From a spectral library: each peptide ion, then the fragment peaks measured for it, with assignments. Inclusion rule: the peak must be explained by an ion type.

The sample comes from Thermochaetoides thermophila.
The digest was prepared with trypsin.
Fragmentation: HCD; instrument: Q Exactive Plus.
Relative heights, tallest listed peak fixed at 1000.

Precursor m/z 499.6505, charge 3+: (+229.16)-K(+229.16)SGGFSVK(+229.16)
120.080; 148 [imm F]
230.169; 1000 [whole tag]
294.217; 119 [b1++]
366.244; 80 [b3++]
376.274; 762 [y1]
394.753; 134 [b4++]
468.288; 232 [b5++]
475.343; 154 [y2]
511.804; 429 [b6++]
562.375; 341 [y3]
709.447; 96 [y4]
766.465; 79 [y5]
823.492; 131 [y6]
910.519; 311 [y7]
935.568; 83 [b5]
1022.601; 153 [b6]
1121.673; 85 [b7]
Conf.: firm

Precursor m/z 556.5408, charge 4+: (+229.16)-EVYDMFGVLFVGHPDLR
104.053; 128 [imm M]
110.071; 32 [imm H]
120.080; 507 [imm F]
136.075; 79 [imm Y]
157.097; 32 [internal GV]
167.092; 16 [internal GH-CO]
175.118; 37 [y1]
185.164; 15 [internal VL-CO]
195.087; 30 [internal GH]
205.097; 43 [internal FG]
213.159; 20 [internal VL]
219.148; 42 [internal FV-CO]
230.170; 18 [whole tag]
233.164; 66 [internal LF-CO]
247.143; 13 [internal FV]
261.159; 61 [internal LF]
270.180; 96 [internal GVL]
279.096; 26 [internal YD]
288.202; 382 [y2]
294.155; 22 [internal VGH]
304.164; 64 [internal FGV]
319.173; 23 [y5++]
347.684; 37 [y6++]
359.212; 77 [b1]
397.217; 58 [y7++]
403.230; 17 [y3]
407.166; 16 [internal GHPD]
417.248; 41 [internal FGVL]
430.284; 26 [a2]
441.223; 19 [internal FVGH]
458.280; 187 [b2]
470.752; 96 [y8++]
483.254; 21 [y4-NH3]
500.281; 228 [y4]
527.293; 106 [y9++]
576.828; 16 [y10++]
593.347; 14 [a3]
605.339; 102 [y11++]
621.343; 90 [b3]
637.340; 76 [y5]
678.873; 30 [y12++]
694.361; 388 [y6]
736.370; 1000 [b4]
793.430; 251 [y7]
839.415; 32 [a5]
867.410; 406 [b5]
940.498; 231 [y8]
1014.479; 27 [b6]
1053.585; 71 [y9]
1071.499; 102 [b7]
Conf.: firm

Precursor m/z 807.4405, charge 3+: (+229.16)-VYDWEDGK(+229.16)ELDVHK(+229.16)
110.071; 105 [imm H]
136.075; 85 [imm Y]
230.170; 1000 [whole tag]
301.243; 170 [a1]
329.238; 266 [b1]
376.274; 549 [y1]
492.301; 91 [b2]
513.333; 239 [y2]
607.327; 595 [b3]
612.401; 459 [y3]
692.420; 802 [y8++]
727.428; 120 [y4]
749.935; 93 [y9++]
790.903; 220 [b9++]
801.434; 248 [p-H2O+++]
847.442; 100 [b10++]
904.957; 688 [b11++]
907.495; 515 [y11++]
922.455; 110 [b5]
954.493; 161 [b12++]
965.006; 104 [y12++]
1023.024; 157 [b13++]
1037.474; 480 [b6]
1046.539; 331 [y13++]
Conf.: firm

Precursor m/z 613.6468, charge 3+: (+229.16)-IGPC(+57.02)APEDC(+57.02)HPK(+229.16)
110.071; 275 [imm H]
133.043; 46 [imm C(cam)]
227.102; 21 [internal PE]
230.170; 149 [whole tag]
237.167; 29 [y2++]
270.100; 24 [internal C(+57.02)H-CO]
298.096; 68 [internal C(+57.02)H]
305.696; 63 [y3++]
315.259; 38 [a1]
342.129; 63 [internal PED]
343.253; 67 [b1]
376.274; 128 [y1]
385.711; 61 [y4++]
400.274; 51 [b2]
443.225; 42 [y5++]
473.327; 1000 [y2]
556.271; 75 [y7++]
592.375; 16 [y3-H2O]
607.642; 37 [p-H2O+++]
610.386; 47 [y3]
629.361; 18 [a4]
639.216; 16 [internal PEDC(+57.02)H]
657.358; 104 [b4]
683.806; 23 [b10++]
700.402; 111 [a5]
728.395; 316 [b5]
748.842; 62 [y11++]
770.416; 35 [y4]
885.445; 44 [y5]
954.489; 62 [b7]
1014.485; 18 [y6]
1069.515; 256 [b8]
1111.537; 73 [y7]
1201.553; 70 [a9]
1229.545; 189 [b9]
Conf.: firm